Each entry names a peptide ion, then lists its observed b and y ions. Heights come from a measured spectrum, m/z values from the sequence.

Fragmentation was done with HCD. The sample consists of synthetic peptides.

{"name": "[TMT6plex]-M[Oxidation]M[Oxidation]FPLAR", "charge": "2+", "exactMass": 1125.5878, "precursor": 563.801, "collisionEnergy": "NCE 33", "mz": [175.119, 246.156, 377.206, 456.293, 603.361, 671.309, 750.397, 881.446, 952.483], "int": [100, 6, 12, 16, 13, 18, 9, 10, 8], "label": ["y1", "y2", "b1", "y4", "y5", "b3", "y6", "b5", "b6"]}

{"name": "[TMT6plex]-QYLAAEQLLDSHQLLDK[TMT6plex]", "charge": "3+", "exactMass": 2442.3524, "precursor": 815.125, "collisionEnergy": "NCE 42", "mz": [358.229, 359.239, 376.276, 491.303, 491.798, 521.292, 604.387, 634.376, 705.413, 717.471, 776.450, 799.922, 845.529, 863.952, 905.493, 982.588, 1033.552, 1034.549, 1069.620, 1146.636, 1184.647, 1259.720, 1297.731, 1374.747, 1461.779], "int": [46, 5, 100, 41, 3, 48, 42, 49, 67, 38, 47, 2, 17, 1, 36, 4, 29, 13, 3, 9, 3, 3, 2, 6, 2], "label": ["b1", "y4++", "y1", "y2", "y6++", "b2", "y3", "b3", "b4", "y4", "b5", "b12++", "y5", "b13++", "b6", "y6", "b7", "b16++", "y7", "b8", "y8", "b9", "y9", "b10", "b11"]}

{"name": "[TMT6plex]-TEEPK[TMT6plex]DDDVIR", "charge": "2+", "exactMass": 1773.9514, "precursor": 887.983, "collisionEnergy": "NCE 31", "mz": [175.119, 288.203, 331.218, 387.271, 460.260, 502.298, 579.824, 589.303, 593.835, 617.325, 637.337, 658.356, 686.356, 694.851, 722.878, 732.352, 744.385, 800.927, 1043.614, 1158.641, 1186.663, 1273.668, 1315.706, 1388.695, 1444.748, 1487.763, 1600.847], "int": [53, 6, 16, 100, 29, 92, 8, 55, 46, 92, 8, 24, 2, 22, 9, 5, 11, 21, 5, 75, 64, 67, 20, 60, 11, 10, 26], "label": ["y1", "y2", "b1", "y3", "b2", "y4", "b6++", "b3", "y8++", "y5", "b7++", "y9++", "b4", "b8++", "y10++", "y6", "b9++", "b10++", "b5", "b6", "y8", "b7", "y9", "b8", "y10", "b9", "b10"]}

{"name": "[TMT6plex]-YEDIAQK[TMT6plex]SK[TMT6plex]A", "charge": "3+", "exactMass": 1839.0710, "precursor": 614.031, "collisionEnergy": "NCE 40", "mz": [393.234, 446.305, 447.313, 510.334, 522.276, 534.345, 545.853, 602.395, 637.303, 653.874, 659.908, 724.430, 750.387, 821.424, 891.603, 949.483, 1090.698], "int": [26, 11, 16, 16, 21, 37, 21, 63, 100, 16, 11, 21, 16, 16, 5, 11, 11], "label": ["b1", "y4++", "y2", "y5++", "b2", "y3", "y6++", "y7++", "b3", "b7++", "y8++", "y9++", "b4", "b5", "y4", "b6", "y6"]}